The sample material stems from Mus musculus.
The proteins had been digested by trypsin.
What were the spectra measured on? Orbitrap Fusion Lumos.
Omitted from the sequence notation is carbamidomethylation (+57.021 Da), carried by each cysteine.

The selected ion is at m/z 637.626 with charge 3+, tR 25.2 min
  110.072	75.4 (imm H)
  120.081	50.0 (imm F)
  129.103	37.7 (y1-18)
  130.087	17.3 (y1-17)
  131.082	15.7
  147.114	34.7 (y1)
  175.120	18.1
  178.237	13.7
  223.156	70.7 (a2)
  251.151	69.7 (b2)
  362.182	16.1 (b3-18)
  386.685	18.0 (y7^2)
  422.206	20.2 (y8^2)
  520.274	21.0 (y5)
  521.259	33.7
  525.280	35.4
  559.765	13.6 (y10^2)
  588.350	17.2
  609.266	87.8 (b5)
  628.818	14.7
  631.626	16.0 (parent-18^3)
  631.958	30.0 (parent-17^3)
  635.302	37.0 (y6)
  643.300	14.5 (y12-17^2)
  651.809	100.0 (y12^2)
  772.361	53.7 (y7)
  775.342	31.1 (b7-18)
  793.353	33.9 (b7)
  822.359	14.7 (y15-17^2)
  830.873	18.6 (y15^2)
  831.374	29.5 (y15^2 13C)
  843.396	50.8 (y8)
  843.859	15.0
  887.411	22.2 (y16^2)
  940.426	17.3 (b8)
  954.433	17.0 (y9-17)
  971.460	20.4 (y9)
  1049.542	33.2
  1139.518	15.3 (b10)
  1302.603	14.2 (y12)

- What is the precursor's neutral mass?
  With 1.00728 as the proton mass, (m/z − 1.00728) × 3 = 1909.856 Da.

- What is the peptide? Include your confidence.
  HLENDPSFQAHDTSGQK
Conf.: firm
Next best: nothing close

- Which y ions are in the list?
  y1, y5, y6, y7, y8, y9, y10, y12, y15 and y16.

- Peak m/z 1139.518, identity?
  It is b10 at m/z 1139.518: the first 10 residues (HLENDPSFQA), charge 1+.

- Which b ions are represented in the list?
  b2, b5, b7, b8 and b10.

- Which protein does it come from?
  E3 SUMO-protein ligase RanBP2 (Ranbp2, Q9ERU9), residues 1752 to 1768.